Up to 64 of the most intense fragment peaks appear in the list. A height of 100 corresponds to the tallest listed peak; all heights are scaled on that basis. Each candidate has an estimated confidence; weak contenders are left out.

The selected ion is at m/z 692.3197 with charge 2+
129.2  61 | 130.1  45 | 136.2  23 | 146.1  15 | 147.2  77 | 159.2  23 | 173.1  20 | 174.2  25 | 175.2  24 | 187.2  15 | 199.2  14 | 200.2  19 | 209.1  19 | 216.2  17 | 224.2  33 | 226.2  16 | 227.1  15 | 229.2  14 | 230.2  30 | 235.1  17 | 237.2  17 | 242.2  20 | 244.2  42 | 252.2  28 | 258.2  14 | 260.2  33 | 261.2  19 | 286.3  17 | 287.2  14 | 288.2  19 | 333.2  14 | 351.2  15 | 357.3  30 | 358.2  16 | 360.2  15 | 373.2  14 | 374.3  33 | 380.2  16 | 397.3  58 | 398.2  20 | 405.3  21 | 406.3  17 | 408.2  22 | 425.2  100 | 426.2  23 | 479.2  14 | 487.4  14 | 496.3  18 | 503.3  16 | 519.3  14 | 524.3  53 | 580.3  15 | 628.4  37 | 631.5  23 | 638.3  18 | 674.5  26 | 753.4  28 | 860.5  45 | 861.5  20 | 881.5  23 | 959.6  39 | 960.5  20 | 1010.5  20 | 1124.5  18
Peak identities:
- y_1-H2O, 129.2
- a_1, 146.1
- y_1, 147.2
- b_1, 174.2
- y_2-H2O, 242.2
- a_2 or y_2, 260.2
- b_2, 288.2
- y_3-NH3, 357.3
- y_3, 374.3
- a_3, 397.3
- b_3-NH3, 408.2
- b_3, 425.2
- b_3 isotope, 426.2
- a_4, 496.3
- y_4, 503.3
- b_4, 524.3
- y_5, 631.5
- b_5, 638.3
- b_6, 753.4
- y_7, 860.5
- y_7 isotope, 861.5
- b_7, 881.5
- y_8, 959.6
- y_8 isotope, 960.5
- b_8, 1010.5
- b_9, 1124.5
Peptide: (+42.01)-MNHVNDQENLK
How sure: almost certain
Other possibilities: none
Matched intensity: 53%
Bonds covered: 10 of 10
From protein: Ubiquitin carboxyl-terminal hydrolase 7 (LOC409332, A0A7M7MQF9)
Protein's organism: Apis mellifera
Residues whose order the peaks leave open: none

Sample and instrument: This one is from Apis mellifera. Experimental condition: material: hemocytes; extract: cell-surface tryptic shaving peptides. Digestion protease: trypsin. Spectra were acquired by HCD fragmentation; the instrument was Orbitrap Exploris 240. The fragment scans are low resolution (about ±0.5 m/z).